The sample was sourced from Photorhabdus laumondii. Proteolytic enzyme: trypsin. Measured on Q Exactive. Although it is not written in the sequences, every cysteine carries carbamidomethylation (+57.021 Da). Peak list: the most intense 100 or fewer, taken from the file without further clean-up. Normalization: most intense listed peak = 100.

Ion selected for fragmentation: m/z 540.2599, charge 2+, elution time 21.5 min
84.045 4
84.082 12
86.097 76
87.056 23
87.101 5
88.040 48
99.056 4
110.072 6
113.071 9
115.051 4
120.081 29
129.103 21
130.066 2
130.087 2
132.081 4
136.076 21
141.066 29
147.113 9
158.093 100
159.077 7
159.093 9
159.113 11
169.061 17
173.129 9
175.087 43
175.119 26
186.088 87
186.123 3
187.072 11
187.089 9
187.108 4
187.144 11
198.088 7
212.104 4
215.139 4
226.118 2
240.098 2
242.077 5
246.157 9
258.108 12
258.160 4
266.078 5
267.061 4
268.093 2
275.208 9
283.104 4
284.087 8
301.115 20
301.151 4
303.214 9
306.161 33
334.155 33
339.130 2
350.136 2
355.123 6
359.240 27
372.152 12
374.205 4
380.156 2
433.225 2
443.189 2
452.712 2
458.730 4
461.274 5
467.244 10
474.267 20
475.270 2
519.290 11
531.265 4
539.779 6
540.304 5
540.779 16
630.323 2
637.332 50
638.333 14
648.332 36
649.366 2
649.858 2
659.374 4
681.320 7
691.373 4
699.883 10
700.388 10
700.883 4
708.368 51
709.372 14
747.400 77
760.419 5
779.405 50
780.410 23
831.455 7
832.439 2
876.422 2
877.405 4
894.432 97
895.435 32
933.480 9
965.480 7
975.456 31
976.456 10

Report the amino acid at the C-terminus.
It is arginine (R).

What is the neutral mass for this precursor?
With 1.00728 as the proton mass, (m/z − 1.00728) × 2 = 1078.505 Da.

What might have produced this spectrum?
* NADAAYDIAR: high

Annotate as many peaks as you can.
imm L/I: 86.097
a1: 87.056
imm L/I isotope: 87.101
imm D: 88.040
imm Y: 136.076
a2: 158.093
int. AD-28: 159.077
b2-17: 169.061
y1: 175.119
b2: 186.088
int. AD: 187.072
b2 isotope: 187.089
y2: 246.157
int. ADA: 258.108
b3-18: 283.104
b3-17: 284.087
b3: 301.115
int. AYD: 350.136
b4-17: 355.123
y3: 359.240
b4: 372.152
b5: 443.189
y4: 474.267
y4 isotope: 475.270
y5: 637.332
y5 isotope: 638.333
y6: 708.368
y6 isotope: 709.372
y7: 779.405
y7 isotope: 780.410
y8-18: 876.422
y8-17: 877.405
y8: 894.432
y8 isotope: 895.435
Another precursor seems to contribute: FWVESEKR (2+), giving y2 303.214, b2 334.155, b3 433.225, y4 519.290, y5 648.332, y6 747.400, y7 933.480